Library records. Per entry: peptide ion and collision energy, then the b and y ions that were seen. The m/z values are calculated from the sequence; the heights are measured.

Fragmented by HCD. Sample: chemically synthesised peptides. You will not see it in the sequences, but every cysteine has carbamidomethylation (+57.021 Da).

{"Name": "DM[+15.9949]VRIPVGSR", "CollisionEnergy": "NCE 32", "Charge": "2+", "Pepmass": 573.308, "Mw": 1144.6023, "peak_mz": [175.119, 258.150, 262.151, 263.070, 319.172, 362.138, 392.743, 418.241, 442.277, 515.294, 515.795, 518.239, 628.378, 631.323, 728.376, 827.444, 884.466, 971.498], "intensity": [48, 4, 3, 23, 7, 4, 4, 4, 18, 83, 100, 7, 33, 8, 2, 10, 7, 9], "ion": ["y1+", "y5++", "y2+", "b2+", "y3+", "b3+", "y7++", "y4+", "y8++", "y5+", "y9++", "b4+", "y6+", "b5+", "b6+", "b7+", "b8+", "b9+"]}

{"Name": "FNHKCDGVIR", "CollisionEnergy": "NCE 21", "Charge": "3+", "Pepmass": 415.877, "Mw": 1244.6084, "peak_mz": [175.119, 262.119, 264.140, 288.203, 344.155, 360.179, 387.271, 399.178, 401.669, 424.226, 430.179, 444.293, 479.714, 492.756, 527.273, 536.256, 549.777, 559.320, 719.350, 847.445], "intensity": [9, 14, 2, 16, 7, 6, 6, 4, 25, 22, 3, 33, 7, 100, 6, 5, 48, 13, 7, 3], "ion": ["y1+", "b2+", "b4++", "y2+", "b5++", "y6++", "y3+", "b3+", "b6++", "y7++", "b7++", "y4+", "b8++", "y8++", "b4+", "b9++", "y9++", "y5+", "y6+", "y7+"]}

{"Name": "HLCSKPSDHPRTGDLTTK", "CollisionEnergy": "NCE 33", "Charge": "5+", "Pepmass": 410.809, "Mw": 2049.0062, "peak_mz": [147.113, 248.160, 251.150, 349.208, 354.831, 362.184, 368.198, 375.872, 414.214, 462.292, 463.213, 475.576, 494.775, 498.213, 530.248, 531.743, 547.285, 563.304, 567.942, 620.818, 626.308, 634.341, 664.334, 712.860, 794.868, 925.420], "intensity": [100, 40, 98, 31, 4, 10, 5, 4, 7, 8, 50, 19, 61, 14, 98, 15, 8, 20, 6, 6, 15, 4, 34, 7, 7, 4], "ion": ["y1+", "y2+", "b2+", "y3+", "b9+++", "b6++", "y7++", "y10+++", "y11+++", "y4+", "b8++", "y13+++", "y9++", "b4+", "b14+++", "b9++", "y15+++", "y10++", "b15+++", "y11++", "b5+", "y6+", "y12++", "y13++", "b14++", "b8+"]}

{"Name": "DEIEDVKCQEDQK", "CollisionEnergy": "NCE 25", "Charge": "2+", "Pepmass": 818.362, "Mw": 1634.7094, "peak_mz": [147.113, 245.077, 275.171, 358.161, 390.198, 487.203, 517.750, 519.241, 575.264, 602.230, 639.785, 647.299, 696.327, 701.299, 760.849, 807.330, 935.425, 989.424, 1034.494, 1117.483, 1149.521, 1246.526, 1278.563, 1361.553, 1391.647, 1489.611], "intensity": [18, 54, 81, 44, 21, 17, 8, 10, 10, 35, 35, 11, 64, 25, 33, 42, 48, 11, 34, 9, 32, 18, 32, 100, 6, 8], "ion": ["y1+", "b2+", "y2+", "b3+", "y3+", "b4+", "y8++", "y4+", "y9++", "b5+", "y10++", "y5+", "y11++", "b6+", "y12++", "y6+", "y7+", "b8+", "y8+", "b9+", "y9+", "b10+", "y10+", "b11+", "y11+", "b12+"]}

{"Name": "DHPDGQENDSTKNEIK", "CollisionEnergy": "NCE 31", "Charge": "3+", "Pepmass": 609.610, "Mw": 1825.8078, "peak_mz": [147.113, 253.093, 260.197, 366.716, 410.232, 465.173, 467.746, 503.282, 504.686, 522.194, 524.767, 631.377, 650.253, 681.828, 732.425, 739.342, 784.316, 787.868, 819.457, 840.858, 893.338, 934.484, 1008.365, 1048.527, 1177.570], "intensity": [11, 88, 14, 2, 5, 2, 2, 4, 1, 2, 3, 3, 7, 10, 5, 9, 12, 100, 6, 2, 2, 5, 3, 5, 3], "ion": ["y1+", "b2+", "y2+", "y6++", "y7++", "b4+", "y8++", "y4+", "b9++", "b5+", "y9++", "y5+", "b6+", "y12++", "y6+", "y13++", "b14++", "y14++", "y7+", "b15++", "b8+", "y8+", "b9+", "y9+", "y10+"]}

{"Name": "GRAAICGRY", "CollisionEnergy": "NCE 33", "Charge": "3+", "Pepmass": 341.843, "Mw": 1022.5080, "peak_mz": [182.081, 214.130, 278.121, 285.167, 338.182, 356.204, 395.204, 469.288, 555.234, 668.318], "intensity": [11, 24, 2, 31, 5, 100, 49, 18, 75, 3], "ion": ["y1+", "b2+", "y4++", "b3+", "y2+", "b4+", "y3+", "b5+", "y4+", "y5+"]}

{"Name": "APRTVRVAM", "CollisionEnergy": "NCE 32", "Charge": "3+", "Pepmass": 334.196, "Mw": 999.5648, "peak_mz": [150.058, 221.095, 325.198, 341.211, 390.746, 416.745, 426.264, 465.271, 476.265, 525.314, 575.333, 676.381], "intensity": [50, 10, 4, 68, 34, 8, 9, 100, 11, 5, 6, 28], "ion": ["y1+", "y2+", "b3+", "b6++", "b7++", "y7++", "b8++", "y8++", "y4+", "b5+", "y5+", "y6+"]}